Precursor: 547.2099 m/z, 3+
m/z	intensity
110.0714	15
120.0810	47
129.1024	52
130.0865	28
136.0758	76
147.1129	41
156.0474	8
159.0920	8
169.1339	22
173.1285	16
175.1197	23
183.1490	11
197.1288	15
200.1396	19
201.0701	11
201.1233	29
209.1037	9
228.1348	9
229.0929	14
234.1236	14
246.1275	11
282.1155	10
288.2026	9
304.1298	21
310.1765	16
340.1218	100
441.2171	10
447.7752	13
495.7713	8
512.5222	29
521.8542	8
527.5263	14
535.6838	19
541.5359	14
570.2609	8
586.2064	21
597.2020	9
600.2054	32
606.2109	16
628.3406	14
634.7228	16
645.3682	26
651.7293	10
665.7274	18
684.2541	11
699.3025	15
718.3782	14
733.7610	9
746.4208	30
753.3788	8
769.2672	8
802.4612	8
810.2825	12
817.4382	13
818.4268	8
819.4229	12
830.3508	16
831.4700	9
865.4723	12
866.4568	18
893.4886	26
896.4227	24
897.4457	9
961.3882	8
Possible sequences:
1) NNVTPDMMEEMYK and a calcium ion in place of two protons (+37.947 Da), position not fixed by the fragments	highly likely
Protein match: Large ribosomal subunit protein uL18 (Rpl5, P47962)
Fragment ions: 147.11: y1, 310.18: y2, 441.22: y3, 570.26: y4, 699.30: y5, 830.35: y6, 961.39: y7, 606.21: y9^2, 229.09: b2, 810.28: b7, 129.10: y1-H2O, 130.09: y1-NH3, 597.20: y9-H2O^2, 541.54: precursor-NH3^3, 136.08: Y immonium

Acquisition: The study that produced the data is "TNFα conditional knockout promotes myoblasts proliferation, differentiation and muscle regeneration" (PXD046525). organism=Mus musculus. Sample details: material: primary myoblasts; genotype: floxed control (Tnf flox); time: 2 days differentiation; extract: nuclear protein fraction. Digested with trypsin. Acquisition details: instrument Orbitrap Exploris 480, fragmentation HCD.